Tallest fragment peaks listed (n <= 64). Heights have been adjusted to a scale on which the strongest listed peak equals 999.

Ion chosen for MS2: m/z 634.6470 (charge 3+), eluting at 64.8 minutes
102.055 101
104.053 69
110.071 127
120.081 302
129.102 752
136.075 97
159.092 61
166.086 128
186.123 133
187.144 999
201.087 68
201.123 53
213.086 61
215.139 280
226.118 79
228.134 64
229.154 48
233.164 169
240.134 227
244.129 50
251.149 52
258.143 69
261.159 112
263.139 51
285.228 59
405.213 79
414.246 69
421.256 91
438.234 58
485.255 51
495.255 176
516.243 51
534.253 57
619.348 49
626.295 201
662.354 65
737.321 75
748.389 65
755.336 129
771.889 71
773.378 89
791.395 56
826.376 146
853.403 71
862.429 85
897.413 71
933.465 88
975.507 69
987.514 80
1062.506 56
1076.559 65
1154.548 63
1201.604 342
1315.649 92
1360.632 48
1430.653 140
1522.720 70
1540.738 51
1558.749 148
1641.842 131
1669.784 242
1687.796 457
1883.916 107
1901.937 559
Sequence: TIEKFEKEAAEMGKGSF - 99%
Calculated monoisotopic mass: 1900.9241 Da; Mass error: -2.6 ppm; Cleavages seen: 12 of 16; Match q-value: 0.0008; Neutral mass: 1900.919 Da; Order not shown by the fragments: T1-I2, K7-E8, K14-S16
Ions assigned:
imm(E): 102.055
imm(M): 104.053
imm(F): 120.081
y1: 166.086
internal GK: 186.123
a2: 187.144
internal EA: 201.087
b2: 215.139
internal EK-18: 240.134
internal EK: 258.143
internal EKF: 405.213
y4: 438.234
y5: 495.255
internal EKFE: 534.253
b5: 619.348
y6: 626.295
y7-18: 737.321
b6: 748.389
y7: 755.336
y8: 826.376
y9: 897.413
b8-18: 987.514
b9: 1076.559
y11: 1154.548
y13: 1430.653
y14-18: 1540.738
y14: 1558.749
y15-18: 1669.784
y15: 1687.796
parent: 1901.937

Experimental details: Organism: Mus musculus. The peptides were measured without protease digestion. For these measurements the instrument was Q Exactive.